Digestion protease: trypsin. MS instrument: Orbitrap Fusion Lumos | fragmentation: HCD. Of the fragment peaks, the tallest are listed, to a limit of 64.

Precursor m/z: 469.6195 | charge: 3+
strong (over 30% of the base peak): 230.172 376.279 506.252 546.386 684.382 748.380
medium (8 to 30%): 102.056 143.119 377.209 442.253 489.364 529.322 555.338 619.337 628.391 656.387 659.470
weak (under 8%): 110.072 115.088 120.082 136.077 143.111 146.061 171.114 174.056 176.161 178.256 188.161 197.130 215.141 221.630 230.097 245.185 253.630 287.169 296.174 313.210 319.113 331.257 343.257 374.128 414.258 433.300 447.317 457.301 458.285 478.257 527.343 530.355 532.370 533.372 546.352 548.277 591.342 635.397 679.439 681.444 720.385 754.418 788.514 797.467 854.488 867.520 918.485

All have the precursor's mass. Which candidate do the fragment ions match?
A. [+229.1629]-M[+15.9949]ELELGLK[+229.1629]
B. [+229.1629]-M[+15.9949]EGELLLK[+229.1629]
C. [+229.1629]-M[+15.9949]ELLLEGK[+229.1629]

Candidate A. Matched ions (b and y): 11 for A, 6 for B and 6 for C.

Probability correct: 99%
Identified fragments: {"y1": 376.28, "y2": 489.36, "y2++": 245.19, "y3": 546.39, "y4": 659.47, "y5": 788.51, "b1": 377.21, "b2": 506.25, "b3": 619.34, "b4": 748.38, "b6": 918.49, "b2-CH4SO": 442.25, "b3-CH4SO": 555.34, "b4-CH4SO": 684.38, "b5-CH4SO": 797.47, "b6-CH4SO": 854.49, "a2": 478.26, "a3": 591.34, "a4": 720.39, "LG-CO internal": 143.12, "LG internal": 171.11, "imm E": 102.06, "intact tag": 230.17}